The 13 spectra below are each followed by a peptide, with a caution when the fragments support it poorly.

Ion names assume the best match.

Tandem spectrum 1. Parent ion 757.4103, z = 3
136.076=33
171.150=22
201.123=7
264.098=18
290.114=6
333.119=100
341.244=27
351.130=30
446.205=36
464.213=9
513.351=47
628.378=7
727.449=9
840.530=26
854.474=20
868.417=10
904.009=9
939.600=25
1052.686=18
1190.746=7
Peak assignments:
ion	m/z
y4	513.351
y5 +D	628.378
y6 +V	727.449
y7 +L	840.530
y8 +V	939.600
y9 +L	1052.686
y16++	854.474
y17++ +V	904.009
b2 +[Carbamyl]-GY	264.098
b3 +S	351.130
b4 +L	464.213
b3-H2O	333.119
b4-H2O	446.205
int SL	201.123
imm Y	136.076
Best hit: [Carbamyl]-GYSLVSGGTDTHLVLVDLRPK
Probability correct: 90%
Molecular formula: C100H164N28O32
Bonds covered: 10 of 20
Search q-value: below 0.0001
Protein: Serine hydroxymethyltransferase, mitochondrial (Shmt2, Q9CZN7)
Protein positions: 369-389
Protein's organism: Mus musculus
Measured neutral mass: 2269.209 Da

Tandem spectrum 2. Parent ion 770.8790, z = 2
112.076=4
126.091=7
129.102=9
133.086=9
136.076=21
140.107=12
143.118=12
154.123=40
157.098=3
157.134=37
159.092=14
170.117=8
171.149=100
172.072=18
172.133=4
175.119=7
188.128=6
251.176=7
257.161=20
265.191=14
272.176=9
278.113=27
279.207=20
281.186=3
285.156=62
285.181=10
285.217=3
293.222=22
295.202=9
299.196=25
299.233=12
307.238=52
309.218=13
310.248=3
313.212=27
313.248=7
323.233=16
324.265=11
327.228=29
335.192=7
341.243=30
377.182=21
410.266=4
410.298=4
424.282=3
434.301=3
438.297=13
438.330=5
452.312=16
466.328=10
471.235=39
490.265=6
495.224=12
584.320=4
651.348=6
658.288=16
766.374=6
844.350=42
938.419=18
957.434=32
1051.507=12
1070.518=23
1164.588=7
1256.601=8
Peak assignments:
ion	m/z
y3 +STK	335.192
y4 +C[Carbamidomethyl]	495.224
y5 +Y	658.288
y7 +GE	844.350
y8 +L	957.434
y9 +I	1070.518
y10 +W	1256.601
b2 +[Carbamyl]-GA	172.072
b3 +L	285.156
b4 +W	471.235
b5 +I	584.320
y1-H2O	129.102
a3	257.161
imm Y	136.076
imm W	159.092
Best hit: [Carbamyl]-GALWILGEYC[Carbamidomethyl]STK
Probability correct: 90%
Molecular formula: C69H105N17O21S
Bonds covered: 8 of 12
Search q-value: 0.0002
Protein: Coatomer subunit beta (Copb1, Q9JIF7)
Protein positions: 457-469
Protein's organism: Mus musculus
Measured neutral mass: 1539.743 Da

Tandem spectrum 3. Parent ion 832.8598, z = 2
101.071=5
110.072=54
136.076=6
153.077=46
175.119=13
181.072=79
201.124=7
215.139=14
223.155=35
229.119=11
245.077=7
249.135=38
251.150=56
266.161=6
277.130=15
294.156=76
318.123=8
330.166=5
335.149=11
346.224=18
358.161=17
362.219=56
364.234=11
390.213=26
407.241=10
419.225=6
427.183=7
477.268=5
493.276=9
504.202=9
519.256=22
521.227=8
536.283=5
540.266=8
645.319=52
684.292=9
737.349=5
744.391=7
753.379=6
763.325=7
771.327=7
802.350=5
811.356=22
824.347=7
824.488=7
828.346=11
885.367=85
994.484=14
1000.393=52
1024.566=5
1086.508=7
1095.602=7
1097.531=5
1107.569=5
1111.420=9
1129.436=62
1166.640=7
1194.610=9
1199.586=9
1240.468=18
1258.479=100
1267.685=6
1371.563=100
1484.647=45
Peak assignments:
ion	m/z
y1 +R	175.119
y2 +C[Carbamidomethyl]	335.149
y3 +W	521.227
y4 +Y	684.292
y5 +S	771.327
y6 +G	828.346
y7 +G	885.367
y8 +D	1000.393
y9 +E	1129.436
y10 +E	1258.479
y11 +L	1371.563
y12 +L	1484.647
b1 +[Carbamyl]-H	181.072
b2 +L	294.156
b3 +L	407.241
b4 +E	536.283
y2-NH3	318.123
y3-NH3	504.202
y9-H2O	1111.420
y10-H2O	1240.468
a1	153.077
a2	266.161
precursor-NH3++	824.347
int ED	245.077
imm H	110.072
imm Y	136.076
Best hit: [Carbamyl]-HLLEEDGGSYWC[Carbamidomethyl]R
Probability correct: 90%
Molecular formula: C71H101N21O24S
Bonds covered: 12 of 12
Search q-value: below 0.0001
Protein: Embigin (Emb, P21995)
Protein positions: 229-241
Protein's organism: Mus musculus
Measured neutral mass: 1663.705 Da

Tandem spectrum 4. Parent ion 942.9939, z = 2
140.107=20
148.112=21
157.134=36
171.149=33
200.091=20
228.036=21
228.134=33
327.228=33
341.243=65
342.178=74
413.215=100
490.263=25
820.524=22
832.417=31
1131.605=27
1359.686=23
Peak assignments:
ion	m/z
y4	490.263
y7 +NVE	832.417
y10 +LSV	1131.605
y12 +NN	1359.686
b2 +[Carbamyl]-AL	228.134
b3 +N	342.178
b4 +A	413.215
Best hit: [Carbamyl]-ALNALNNLSVNVENQTK
Probability correct: 40%
Other contenders: something else, 60%
Measured neutral mass: 1883.973 Da

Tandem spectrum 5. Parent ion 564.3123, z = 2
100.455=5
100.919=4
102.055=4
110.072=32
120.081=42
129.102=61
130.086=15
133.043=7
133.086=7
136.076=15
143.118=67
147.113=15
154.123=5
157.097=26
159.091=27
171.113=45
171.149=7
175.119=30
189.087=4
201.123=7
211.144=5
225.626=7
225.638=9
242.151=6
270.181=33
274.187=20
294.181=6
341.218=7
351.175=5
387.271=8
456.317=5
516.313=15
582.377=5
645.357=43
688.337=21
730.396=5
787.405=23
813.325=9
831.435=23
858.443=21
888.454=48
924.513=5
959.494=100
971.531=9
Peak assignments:
ion	m/z
y1 +R	175.119
y2 +V	274.187
y6	688.337
y7 +V	787.405
y8 +A	858.443
y9 +L	971.531
b1 +[Carbamyl]-I	157.097
b2 +L	270.181
b3 +A	341.218
a1	129.102
Best hit: [Carbamyl]-ILAVNGQDVR
Probability correct: 85%
Other contenders: something else, 15%
Molecular formula: C47H82N16O16
Bonds covered: 6 of 9
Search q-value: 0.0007
Protein: Protein scribble homolog (Scrib, Q80U72)
Protein positions: 1044-1053
Protein's organism: Mus musculus
Measured neutral mass: 1126.610 Da

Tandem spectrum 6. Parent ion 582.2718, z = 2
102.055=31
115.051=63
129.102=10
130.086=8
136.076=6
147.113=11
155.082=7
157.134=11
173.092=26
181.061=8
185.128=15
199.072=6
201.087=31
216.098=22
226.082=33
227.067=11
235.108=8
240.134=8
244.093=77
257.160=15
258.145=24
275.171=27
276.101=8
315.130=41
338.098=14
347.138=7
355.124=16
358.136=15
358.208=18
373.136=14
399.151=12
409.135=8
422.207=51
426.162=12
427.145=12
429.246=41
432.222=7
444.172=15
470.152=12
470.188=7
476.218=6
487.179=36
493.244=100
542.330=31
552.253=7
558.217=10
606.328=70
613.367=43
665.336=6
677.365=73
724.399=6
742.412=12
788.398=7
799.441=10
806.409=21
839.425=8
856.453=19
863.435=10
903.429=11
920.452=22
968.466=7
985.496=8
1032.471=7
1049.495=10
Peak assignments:
ion	m/z
y1 +K	147.113
y2 +Q	275.171
y3 +M[Oxidation]	422.207
y4 +A	493.244
y5 +L	606.328
y6 +A	677.365
y7 +E	806.409
y8 +N	920.452
y9 +E	1049.495
b1 +[Carbamyl]-A	115.051
b2 +E	244.093
b3 +N	358.136
b4 +E	487.179
b5 +A	558.217
y1-H2O	129.102
y1-NH3	130.086
y2-H2O	257.160
y2-NH3	258.145
y3-CH4SO	358.208
y4-CH4SO	429.246
y4-NH3	476.218
y5-CH4SO	542.330
y6-CH4SO	613.367
y7-CH4SO	742.412
y7-H2O	788.398
y8-CH4SO	856.453
y8-NH3	903.429
y9-CH4SO	985.496
y9-NH3	1032.471
b2-H2O	226.082
b4-NH3	470.152
a2	216.098
int AL-CO	157.134
int EA-CO	173.092
int AL	185.128
int EA	201.087
int M[Oxidation]Q	276.101
int NEA	315.130
int AM[Oxidation]Q	347.138
int ENE-H2O	355.124
int ENE	373.136
int ENEA	444.172
imm E	102.055
Best hit: [Carbamyl]-AENEALAM[Oxidation]QK
Probability correct: 85%
Other contenders: something else, 15%
Molecular formula: C46H78N14O19S
Bonds covered: 9 of 9
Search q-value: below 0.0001
Protein: B-cell receptor-associated protein 31 (Bcap31, Q61335)
Protein positions: 204-213
Protein's organism: Mus musculus
Measured neutral mass: 1162.529 Da

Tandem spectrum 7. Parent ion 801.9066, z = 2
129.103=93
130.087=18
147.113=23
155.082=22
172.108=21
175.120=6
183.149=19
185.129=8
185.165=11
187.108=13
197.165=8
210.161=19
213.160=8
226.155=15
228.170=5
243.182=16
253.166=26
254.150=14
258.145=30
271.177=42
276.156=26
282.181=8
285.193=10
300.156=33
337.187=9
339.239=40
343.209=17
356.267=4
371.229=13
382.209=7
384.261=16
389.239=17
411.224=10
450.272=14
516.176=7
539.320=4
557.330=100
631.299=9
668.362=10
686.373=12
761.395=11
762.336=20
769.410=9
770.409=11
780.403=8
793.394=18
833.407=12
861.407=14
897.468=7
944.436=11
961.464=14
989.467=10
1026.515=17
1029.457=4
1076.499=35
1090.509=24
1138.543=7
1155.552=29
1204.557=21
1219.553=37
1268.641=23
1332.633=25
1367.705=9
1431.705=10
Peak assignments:
ion	m/z
y1 +K	147.113
y2 +E	276.156
y3 +L	389.239
y5 +PA	557.330
y6 +E	686.373
y7 +M[Oxidation]	833.407
y8 +Q	961.464
y9 +E	1090.509
y10 +E	1219.553
y11 +I	1332.633
y12 +V	1431.705
b1 +[Carbamyl]-K	172.108
b2 +V	271.177
b3 +I	384.261
b6 +EEQ	770.409
y1-H2O	129.103
y1-NH3	130.087
y2-H2O	258.145
y3-H2O	371.229
y5-H2O	539.320
y6-H2O	668.362
y7-CH4SO	769.410
y8-CH4SO	897.468
y8-NH3	944.436
y9-CH4SO	1026.515
y10-CH4SO	1155.552
y11-CH4SO	1268.641
y12-CH4SO	1367.705
b2-H2O	253.166
b2-NH3	254.150
b8-NH3	1029.457
a2	243.182
a3	356.267
precursor-NH3++	793.394
int AL	185.129
int VI-CO	185.165
int VI	213.160
int PAL	282.181
int EPAL	411.224
Best hit: [Carbamyl]-KVIEEQM[Oxidation]EPALEK
Probability correct: 90%
Molecular formula: C68H115N17O25S
Bonds covered: 11 of 12
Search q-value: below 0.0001
Protein: Leucine-rich PPR motif-containing protein, mitochondrial (Lrpprc, Q6PB66)
Protein positions: 1222-1234
Protein's organism: Mus musculus
Measured neutral mass: 1601.799 Da

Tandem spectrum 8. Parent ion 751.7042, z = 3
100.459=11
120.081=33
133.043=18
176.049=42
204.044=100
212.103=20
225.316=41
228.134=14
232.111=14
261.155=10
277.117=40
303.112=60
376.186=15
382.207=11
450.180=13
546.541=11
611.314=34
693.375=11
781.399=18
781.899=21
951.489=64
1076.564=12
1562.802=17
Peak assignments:
ion	m/z
y2 +NK	261.155
y8	951.489
y14++	781.399
b1 +[Carbamyl]-C[Carbamidomethyl]	204.044
b2 +V	303.112
b3 +F	450.180
a1	176.049
int IN	228.134
int FE	277.117
int VFE	376.186
int PAENAK	611.314
imm F	120.081
imm C(cam)	133.043
y14++ M+1	781.899
Best hit: [Carbamyl]-C[Carbamidomethyl]VFELPAENAKPHDVEINK
Probability correct: 40%
Other contenders: something else, 60%
Measured neutral mass: 2252.091 Da

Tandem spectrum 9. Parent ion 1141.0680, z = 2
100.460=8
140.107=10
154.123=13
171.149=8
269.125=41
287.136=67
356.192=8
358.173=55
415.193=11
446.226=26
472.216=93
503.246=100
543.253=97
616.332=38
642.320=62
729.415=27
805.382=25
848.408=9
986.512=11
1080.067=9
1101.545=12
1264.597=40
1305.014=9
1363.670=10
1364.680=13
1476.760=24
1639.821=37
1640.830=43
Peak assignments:
ion	m/z
y4	446.226
y5 +G	503.246
y6 +L	616.332
y7 +L	729.415
y9 +QE	986.512
y10 +D	1101.545
y11 +Y	1264.597
y12 +V	1363.670
y13 +L	1476.760
y14 +Y	1639.821
b3 +[Carbamyl]-GSV	287.136
b4 +A	358.173
b5 +G	415.193
b6 +G	472.216
b7 +A	543.253
b8 +V	642.320
b9 +Y	805.382
b3-H2O	269.125
y12 M+1	1364.680
y14 M+1	1640.830
Best hit: [Carbamyl]-GSVAGGAVYLVYDQELLGPSDK
Probability correct: 90%
Molecular formula: C101H157N25O35
Bonds covered: 15 of 21
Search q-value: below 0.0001
Protein: MICOS complex subunit MIC13 (Micos13, Q8R404)
Protein positions: 15-36
Protein's organism: Mus musculus
Measured neutral mass: 2280.121 Da

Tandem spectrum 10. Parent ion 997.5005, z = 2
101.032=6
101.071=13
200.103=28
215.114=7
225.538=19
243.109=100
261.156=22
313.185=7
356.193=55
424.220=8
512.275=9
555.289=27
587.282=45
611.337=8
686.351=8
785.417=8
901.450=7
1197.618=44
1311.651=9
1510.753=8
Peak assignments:
ion	m/z
y2 +NK	261.156
y3 +Y	424.220
y4 +Y	587.282
y5 +V	686.351
y6 +V	785.417
y10	1197.618
y11 +N	1311.651
y13 +AQ	1510.753
b2 +[Carbamyl]-AQ	243.109
b3 +I	356.193
b5 +QA	555.289
a2	215.114
int QA	200.103
int IQA	313.185
int PSIDV	512.275
int PSIDVV	611.337
imm Q	101.071
Best hit: [Carbamyl]-AQIQAQNPSIDVVYYNK
Probability correct: 85%
Other contenders: something else, 15%
Molecular formula: C88H136N24O29
Bonds covered: 11 of 16
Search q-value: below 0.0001
Protein: Sideroflexin-3 (Sfxn3, Q91V61)
Protein positions: 303-319
Protein's organism: Mus musculus
Measured neutral mass: 1992.986 Da

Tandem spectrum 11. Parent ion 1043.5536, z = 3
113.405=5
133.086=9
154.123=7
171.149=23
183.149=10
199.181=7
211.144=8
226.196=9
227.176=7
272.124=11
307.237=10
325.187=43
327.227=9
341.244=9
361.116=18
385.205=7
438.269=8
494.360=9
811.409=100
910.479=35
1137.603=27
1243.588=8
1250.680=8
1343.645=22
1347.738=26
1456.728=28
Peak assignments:
ion	m/z
y7	811.409
y8 +V	910.479
y10 +NL	1137.603
y11 +L	1250.680
y12 +P	1347.738
b2 +LL	227.176
b12	1343.645
b13 +I	1456.728
a2	199.181
int IP-CO	183.149
int IP	211.144
int PLN	325.187
int IPLN	438.269
Best hit: LLETIDVHSGYDIPLNPLNLVPFYTGAR with an M+1 precursor
Probability correct: 85%
Other contenders: something else, 15%
Molecular formula: C145H223N35O42
Bonds covered: 8 of 27
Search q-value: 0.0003
Protein: Methylsterol monooxygenase 1 (Msmo1, Q9CRA4)
Protein positions: 221-248
Protein's organism: Mus musculus
Measured neutral mass: 3127.639 Da (M+1 peak)

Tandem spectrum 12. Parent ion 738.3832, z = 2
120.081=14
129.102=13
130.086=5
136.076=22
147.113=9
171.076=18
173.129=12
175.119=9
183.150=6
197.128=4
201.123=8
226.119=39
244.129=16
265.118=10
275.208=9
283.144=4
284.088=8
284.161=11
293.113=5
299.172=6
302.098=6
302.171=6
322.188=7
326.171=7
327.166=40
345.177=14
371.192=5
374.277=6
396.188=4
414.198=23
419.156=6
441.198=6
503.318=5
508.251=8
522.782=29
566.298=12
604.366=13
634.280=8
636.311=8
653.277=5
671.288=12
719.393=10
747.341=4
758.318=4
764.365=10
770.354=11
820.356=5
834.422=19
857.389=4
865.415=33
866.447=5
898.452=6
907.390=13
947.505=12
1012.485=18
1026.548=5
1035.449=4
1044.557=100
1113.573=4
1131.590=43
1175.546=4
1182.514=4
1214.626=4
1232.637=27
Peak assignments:
ion	m/z
y1 +K	147.113
y2 +K	275.208
y3 +V	374.277
y4 +E	503.318
y5 +T	604.366
y6 +D	719.393
y7 +D	834.422
y8 +L	947.505
y9 +P	1044.557
y9++	522.782
y10 +S	1131.590
y10++	566.298
y11 +T	1232.637
b2 +[Carbamyl]-SL	244.129
b3 +T	345.177
y1-H2O	129.102
y1-NH3	130.086
y9-H2O	1026.548
y10-H2O	1113.573
y11-H2O	1214.626
b2-H2O	226.119
b3-H2O	327.166
b4-H2O	414.198
int LTS-H2O	284.161
int LTS	302.171
int PLD	326.171
int PLDD	441.198
int PLDDTE	671.288
Best hit: [Carbamyl]-SLTSPLDDTEVKK
Probability correct: 90%
Molecular formula: C62H106N16O25
Bonds covered: 11 of 12
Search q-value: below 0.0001
Protein: Vesicle-associated membrane protein-associated protein B (Vapb, Q9QY76)
Protein positions: 156-168
Protein's organism: Mus musculus
Measured neutral mass: 1474.752 Da

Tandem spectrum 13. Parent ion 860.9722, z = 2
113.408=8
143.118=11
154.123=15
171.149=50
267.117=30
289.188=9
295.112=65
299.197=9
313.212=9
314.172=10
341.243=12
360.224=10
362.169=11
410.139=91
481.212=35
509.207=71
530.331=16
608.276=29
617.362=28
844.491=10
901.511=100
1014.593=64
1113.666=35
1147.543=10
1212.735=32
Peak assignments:
ion	m/z
y3 +AAK	289.188
y4 +A	360.224
y6 +GL	530.331
y7 +S	617.362
y10 +GGI	844.491
y11 +G	901.511
y12 +I	1014.593
y13 +V	1113.666
y14 +V	1212.735
b2 +M[Oxidation]F	295.112
b3 +D	410.139
b4 +V	509.207
b5 +V	608.276
a2	267.117
a4	481.212
int DVV	314.172
int FDV	362.169
Best hit: M[Oxidation]FDVVVIGGGISGLAAAK
Probability correct: 99%
Molecular formula: C77H129N19O23S
Bonds covered: 11 of 17
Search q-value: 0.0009
Protein: Amine oxidase [flavin-containing] A (Maoa, Q64133)
Protein positions: 13-30
Protein's organism: Mus musculus
Measured neutral mass: 1719.930 Da

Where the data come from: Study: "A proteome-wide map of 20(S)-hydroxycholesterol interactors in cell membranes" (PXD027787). Sample origin: Mus musculus. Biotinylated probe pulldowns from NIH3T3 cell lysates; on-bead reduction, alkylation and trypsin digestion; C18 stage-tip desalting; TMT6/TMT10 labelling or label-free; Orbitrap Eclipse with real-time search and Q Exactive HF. Sample details: strain: NIH3T3; material: cell lysate; extract: biotinylated 20(S)-hydroxycholesterol probe pulldown. Digestion protease: trypsin. The fragments were produced by HCD.